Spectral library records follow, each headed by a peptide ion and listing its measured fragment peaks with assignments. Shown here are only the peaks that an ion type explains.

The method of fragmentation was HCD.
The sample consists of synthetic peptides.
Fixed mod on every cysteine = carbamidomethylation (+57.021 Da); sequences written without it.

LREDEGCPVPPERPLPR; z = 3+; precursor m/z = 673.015
112.087 (73) [immonium R-17] 133.043 (184) [immonium C(cam)] 175.119 (328) [y1]
252.179 (999) [b2-18] 253.166 (124) [b2-17] 255.146 (77) [y2-17]
272.172 (67) [y2] 294.181 (61) [int(PVP)] 319.707 (73) [y5^2]
472.767 (161) [y8-17^2] 481.283 (259) [y8^2] 482.308 (167) [y4]
514.261 (143) [b4] 579.345 (110) [y10^2] 643.309 (71) [b5]
687.871 (79) [y12^2] 700.323 (190) [b6] 752.395 (159) [y13^2]
832.360 (153) [a7] 847.475 (130) [y7-17] 860.355 (427) [b7]
874.425 (89) [y15^2] 944.532 (317) [y8-17] 961.551 (156) [y8]
1028.483 (227) [a9] 1056.471 (70) [b9]
Posterior probability: 99%